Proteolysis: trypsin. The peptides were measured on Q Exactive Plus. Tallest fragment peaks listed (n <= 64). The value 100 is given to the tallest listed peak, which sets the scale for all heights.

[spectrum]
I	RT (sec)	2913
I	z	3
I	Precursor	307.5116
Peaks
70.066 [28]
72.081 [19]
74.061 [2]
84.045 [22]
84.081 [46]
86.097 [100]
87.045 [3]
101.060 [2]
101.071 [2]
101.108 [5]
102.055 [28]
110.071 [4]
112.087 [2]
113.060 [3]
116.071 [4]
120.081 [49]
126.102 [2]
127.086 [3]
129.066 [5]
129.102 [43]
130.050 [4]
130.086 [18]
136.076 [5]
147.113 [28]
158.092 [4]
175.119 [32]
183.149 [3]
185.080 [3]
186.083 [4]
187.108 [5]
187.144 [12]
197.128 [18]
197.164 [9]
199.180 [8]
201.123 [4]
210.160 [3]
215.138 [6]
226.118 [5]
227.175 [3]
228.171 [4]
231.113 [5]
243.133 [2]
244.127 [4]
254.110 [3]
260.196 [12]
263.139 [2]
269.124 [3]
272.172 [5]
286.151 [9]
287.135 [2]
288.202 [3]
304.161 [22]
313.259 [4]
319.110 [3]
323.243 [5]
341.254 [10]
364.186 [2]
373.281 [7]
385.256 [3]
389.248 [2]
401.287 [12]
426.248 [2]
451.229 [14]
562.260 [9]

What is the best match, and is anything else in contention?
KVLEFER 95%

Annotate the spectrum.
| m/z | ion |
|---|---|
| 72.081 | Imm-V |
| 84.045 | Imm-E-H2O |
| 84.081 | Imm-K-NH3 |
| 86.097 | Imm-L/I |
| 101.108 | a1 |
| 102.055 | Imm-E |
| 112.087 | Imm-R-NH3 |
| 120.081 | Imm-F |
| 158.092 | y1-NH3 |
| 175.119 | y1 |
| 210.160 | b2-H2O |
| 215.138 | int LE-CO |
| 226.118 | y3 2+ |
| 228.171 | b2 |
| 243.133 | int LE |
| 286.151 | y2-H2O |
| 287.135 | y2-NH3 |
| 304.161 | y2 |
| 313.259 | a3 |
| 323.243 | b3-H2O |
| 341.254 | b3 |
| 451.229 | y3 |
| 562.260 | y4-H2O |

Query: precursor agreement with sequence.
Referenced to the computed m/z of 307.5115, the error is +0.3 ppm.

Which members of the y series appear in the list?
y1, y2 and y3.